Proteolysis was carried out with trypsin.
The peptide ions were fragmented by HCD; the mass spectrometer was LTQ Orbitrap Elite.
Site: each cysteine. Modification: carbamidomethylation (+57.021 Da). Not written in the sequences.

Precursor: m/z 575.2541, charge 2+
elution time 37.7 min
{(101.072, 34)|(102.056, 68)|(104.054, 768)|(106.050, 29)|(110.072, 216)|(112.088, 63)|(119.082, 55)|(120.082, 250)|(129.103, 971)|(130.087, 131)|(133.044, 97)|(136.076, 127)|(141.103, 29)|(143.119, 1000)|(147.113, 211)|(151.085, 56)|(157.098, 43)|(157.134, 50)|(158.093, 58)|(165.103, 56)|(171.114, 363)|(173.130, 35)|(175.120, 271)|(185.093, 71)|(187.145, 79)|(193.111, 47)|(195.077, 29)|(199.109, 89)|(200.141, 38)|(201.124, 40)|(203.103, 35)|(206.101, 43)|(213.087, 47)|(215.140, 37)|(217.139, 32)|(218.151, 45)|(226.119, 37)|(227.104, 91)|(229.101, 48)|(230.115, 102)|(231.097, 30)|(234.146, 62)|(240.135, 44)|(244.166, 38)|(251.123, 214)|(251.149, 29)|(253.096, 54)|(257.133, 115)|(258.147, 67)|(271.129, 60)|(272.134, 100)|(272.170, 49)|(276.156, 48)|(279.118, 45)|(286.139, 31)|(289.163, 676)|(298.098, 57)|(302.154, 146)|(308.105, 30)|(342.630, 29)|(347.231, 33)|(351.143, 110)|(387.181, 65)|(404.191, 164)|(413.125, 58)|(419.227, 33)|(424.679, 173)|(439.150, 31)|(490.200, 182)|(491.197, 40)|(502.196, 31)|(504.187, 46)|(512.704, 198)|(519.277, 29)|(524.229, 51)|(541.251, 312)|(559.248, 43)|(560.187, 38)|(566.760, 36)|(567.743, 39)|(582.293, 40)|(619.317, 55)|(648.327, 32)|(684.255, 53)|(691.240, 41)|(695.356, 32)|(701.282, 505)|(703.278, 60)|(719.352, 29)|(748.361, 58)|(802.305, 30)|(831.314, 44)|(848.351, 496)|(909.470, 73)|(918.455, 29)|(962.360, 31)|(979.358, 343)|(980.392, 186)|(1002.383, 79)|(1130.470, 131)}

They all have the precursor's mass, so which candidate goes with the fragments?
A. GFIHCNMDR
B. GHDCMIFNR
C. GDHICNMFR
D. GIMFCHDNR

Answer: D (GIMFCHDNR).

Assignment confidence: secure
Marked peaks: [(175.12, "y1 +R"), (289.16, "y2 +N"), (404.19, "y3 +D"), (541.25, "y4 +H"), (271.13, "y4++"), (701.28, "y5 +C"), (351.14, "y5++"), (848.35, "y6 +F"), (424.68, "y6++"), (490.20, "y7++ +M"), (171.11, "b2 +GI"), (302.15, "b3 +M"), (158.09, "y1-NH3"), (272.13, "y2-NH3"), (524.23, "y4-NH3"), (684.26, "y5-NH3"), (342.63, "y5-NH3++"), (962.36, "y7-NH3"), (143.12, "a2"), (251.12, "int MF-CO"), (253.10, "int HD"), (279.12, "int MF"), (298.10, "int CH"), (413.13, "int CHD"), (439.15, "int MFC"), (104.05, "immonium M"), (110.07, "immonium H"), (112.09, "immonium R-NH3"), (120.08, "immonium F"), (133.04, "immonium C(cam)")]